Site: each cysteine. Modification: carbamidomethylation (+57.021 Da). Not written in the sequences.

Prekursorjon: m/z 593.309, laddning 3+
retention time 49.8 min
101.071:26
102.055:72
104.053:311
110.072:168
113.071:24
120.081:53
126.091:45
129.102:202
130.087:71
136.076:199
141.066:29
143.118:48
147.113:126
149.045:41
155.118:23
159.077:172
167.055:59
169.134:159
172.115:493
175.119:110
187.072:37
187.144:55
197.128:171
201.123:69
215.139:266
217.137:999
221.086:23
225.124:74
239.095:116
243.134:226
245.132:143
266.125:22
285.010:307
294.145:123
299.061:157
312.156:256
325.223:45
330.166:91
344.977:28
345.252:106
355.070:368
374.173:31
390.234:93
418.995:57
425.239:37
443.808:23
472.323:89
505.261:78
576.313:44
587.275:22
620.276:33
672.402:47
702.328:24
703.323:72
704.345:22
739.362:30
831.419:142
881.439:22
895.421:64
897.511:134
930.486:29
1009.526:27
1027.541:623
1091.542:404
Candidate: MIEISIPVKM(ox)DDGSVK
Assignment confidence: 99%
Modifications: oxidation on M10
Bond coverage: 7 of 15
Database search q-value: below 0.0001
From protein: Glutamate dehydrogenase (gluD, A0A0B7GUB4)
Order not fixed by the main ion series: M1-I2, I4-I6, P7-V8, K9-D11, G13-V15
Interpreted peaks: 102.055 = E immonium, 104.053 = M immonium, 129.102 = y1-H2O, 130.087 = y1-NH3, 147.113 = y1, 217.137 = a2, 245.132 = b2, 312.156 = int. EIS-H2O, 325.223 = int. PVK, 330.166 = int. EIS, 374.173 = b3, 390.234 = y4, 505.261 = y5, 703.323 = y7-CH4SO, 831.419 = y8-CH4SO, 895.421 = y8, 930.486 = y9-CH4SO, 1027.541 = y10-CH4SO, 1091.542 = y10

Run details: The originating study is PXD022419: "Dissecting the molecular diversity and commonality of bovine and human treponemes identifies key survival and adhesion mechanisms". The sample: material: cell pellet. For digestion, trypsin was used. Instrument for these spectra: Q Exactive.